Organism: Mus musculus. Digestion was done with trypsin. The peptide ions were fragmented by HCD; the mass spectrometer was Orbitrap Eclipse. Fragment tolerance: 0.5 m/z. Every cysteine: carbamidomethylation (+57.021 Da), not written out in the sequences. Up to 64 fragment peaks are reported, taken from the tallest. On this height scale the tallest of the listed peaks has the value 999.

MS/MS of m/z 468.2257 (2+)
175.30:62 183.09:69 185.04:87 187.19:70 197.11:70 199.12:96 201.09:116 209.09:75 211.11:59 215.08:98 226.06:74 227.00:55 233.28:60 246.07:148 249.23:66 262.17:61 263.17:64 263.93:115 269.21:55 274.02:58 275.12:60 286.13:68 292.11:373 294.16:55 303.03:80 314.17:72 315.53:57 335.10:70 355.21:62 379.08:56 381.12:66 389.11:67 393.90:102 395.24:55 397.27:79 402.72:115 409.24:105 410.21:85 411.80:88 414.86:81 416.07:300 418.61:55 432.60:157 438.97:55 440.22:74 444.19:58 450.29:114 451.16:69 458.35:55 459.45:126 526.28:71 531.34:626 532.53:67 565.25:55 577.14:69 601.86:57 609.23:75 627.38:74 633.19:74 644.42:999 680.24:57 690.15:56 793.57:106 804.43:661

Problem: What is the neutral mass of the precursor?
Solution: Result 934.437 Da; calc: (m/z − 1.00728) × 2.

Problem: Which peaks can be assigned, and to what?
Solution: [(531.34, "y4"), (644.42, "y5 +I"), (804.43, "y6 +C"), (402.72, "y6^2"), (292.11, "b2 +MC"), (286.13, "y2-17"), (627.38, "y5-17"), (393.90, "y6-18^2"), (274.02, "b2-18"), (459.45, "prec-18^2"), (532.53, "y4 isotope")]

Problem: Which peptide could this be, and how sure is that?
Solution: MCIDIQR, confident

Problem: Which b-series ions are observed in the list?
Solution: b2.